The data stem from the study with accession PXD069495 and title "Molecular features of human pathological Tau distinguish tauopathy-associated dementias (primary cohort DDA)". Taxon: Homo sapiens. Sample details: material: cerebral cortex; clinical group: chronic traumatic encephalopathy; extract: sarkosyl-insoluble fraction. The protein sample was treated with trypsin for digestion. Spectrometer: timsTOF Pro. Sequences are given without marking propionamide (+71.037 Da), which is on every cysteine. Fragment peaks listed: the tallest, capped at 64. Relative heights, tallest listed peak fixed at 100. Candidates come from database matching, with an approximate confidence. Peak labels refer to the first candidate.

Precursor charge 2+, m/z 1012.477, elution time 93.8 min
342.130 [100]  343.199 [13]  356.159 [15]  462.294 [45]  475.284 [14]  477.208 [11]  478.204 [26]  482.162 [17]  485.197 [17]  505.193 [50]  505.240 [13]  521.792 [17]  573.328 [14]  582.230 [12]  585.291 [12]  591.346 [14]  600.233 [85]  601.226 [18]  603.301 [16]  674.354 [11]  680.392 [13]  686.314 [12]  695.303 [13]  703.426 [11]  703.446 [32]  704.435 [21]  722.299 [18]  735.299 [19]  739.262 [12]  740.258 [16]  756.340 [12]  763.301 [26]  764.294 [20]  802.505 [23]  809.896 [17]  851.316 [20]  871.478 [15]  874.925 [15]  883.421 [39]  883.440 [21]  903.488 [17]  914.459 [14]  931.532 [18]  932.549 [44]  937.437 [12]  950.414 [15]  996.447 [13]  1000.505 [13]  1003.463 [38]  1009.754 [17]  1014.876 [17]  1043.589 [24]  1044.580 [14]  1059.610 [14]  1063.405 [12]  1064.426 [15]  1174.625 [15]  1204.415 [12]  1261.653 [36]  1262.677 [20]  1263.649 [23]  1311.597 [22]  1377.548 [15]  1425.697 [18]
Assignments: 462.29 [y4], 703.43 [y6], 802.51 [y7], 931.53 [y8], 1059.61 [y9], 1174.63 [y10], 1261.65 [y11], 883.42 [y15^2], 356.16 [b3], 485.20 [b4], 600.23 [b5], 763.30 [b6], 573.33 [y5-NH3], 521.79 [y9-NH3^2], 874.93 [y15-NH3^2], 582.23 [b5-H2O], 1204.42 [b10-H2O], 735.30 [a6], 1003.46 [prec-H2O^2], 342.13 [int(PED)], 505.19 [int(PEDY)]
Sequence: (-17.03)-QFPEDYSDQEVLQTLTK
Chance of being right: 0.99
Close rivals: -
Modifications: cyclisation to pyroglutamate on the N-terminus
Explained intensity: 46%
Backbone bonds with an ion: 11 of 16
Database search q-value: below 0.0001
Protein: DENN domain-containing protein 1A (DENND1A, Q8TEH3)
Protein positions: 36-52
Stretches of unproven order: Q1-F2, L12-Q13, T14-K17